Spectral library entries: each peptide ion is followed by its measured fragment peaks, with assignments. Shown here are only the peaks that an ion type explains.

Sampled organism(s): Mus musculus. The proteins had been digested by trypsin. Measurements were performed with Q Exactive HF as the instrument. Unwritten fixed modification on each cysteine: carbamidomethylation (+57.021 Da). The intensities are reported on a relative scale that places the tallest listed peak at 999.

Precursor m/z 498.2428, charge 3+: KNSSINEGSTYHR
102.06  403 (immonium E)
110.07  349 (immonium H)
136.08  555 (immonium Y)
175.12  393 (y1)
312.18  372 (y2)
475.24  322 (y3)
576.29  764 (y4)
644.34  289 (b6)
663.32  358 (y5)
720.34  999 (y6)
849.39  301 (y7)
Confidence: 99%